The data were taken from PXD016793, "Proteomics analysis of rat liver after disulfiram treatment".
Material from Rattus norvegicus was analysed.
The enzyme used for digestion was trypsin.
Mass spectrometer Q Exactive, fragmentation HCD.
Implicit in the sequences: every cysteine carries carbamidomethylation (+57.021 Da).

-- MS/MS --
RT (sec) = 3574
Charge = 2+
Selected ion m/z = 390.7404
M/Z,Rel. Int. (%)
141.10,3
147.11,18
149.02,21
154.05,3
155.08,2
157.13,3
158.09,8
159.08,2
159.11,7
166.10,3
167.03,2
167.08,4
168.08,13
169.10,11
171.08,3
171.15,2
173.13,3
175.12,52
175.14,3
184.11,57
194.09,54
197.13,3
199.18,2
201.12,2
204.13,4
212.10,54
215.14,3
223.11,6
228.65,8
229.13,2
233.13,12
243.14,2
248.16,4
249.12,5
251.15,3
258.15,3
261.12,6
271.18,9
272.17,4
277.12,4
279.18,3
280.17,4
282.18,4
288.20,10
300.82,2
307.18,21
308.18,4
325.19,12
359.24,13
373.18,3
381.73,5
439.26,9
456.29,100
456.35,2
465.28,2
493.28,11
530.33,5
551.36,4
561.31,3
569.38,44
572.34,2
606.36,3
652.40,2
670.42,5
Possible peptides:
- QT[-18.0106]LPAIR (favoured)
Neutral mass: 779.466 Da
Assigned peaks: {"int. PA-CO": 141.10, "y1-NH3": 158.09, "int. PA": 169.10, "y1": 175.12, "a2": 184.11, "b2-H2O": 194.09, "int. T[-18.0106]L": 197.13, "b2": 212.10, "y4++": 228.65, "y2-NH3": 271.18, "int. LPA": 282.18, "y2": 288.20, "b3-H2O": 307.18, "b3": 325.19, "y3": 359.24, "precursor-H2O++": 381.73, "y4-NH3": 439.26, "y4": 456.29, "a5": 465.28, "b5": 493.28, "y5": 569.38, "b6": 606.36}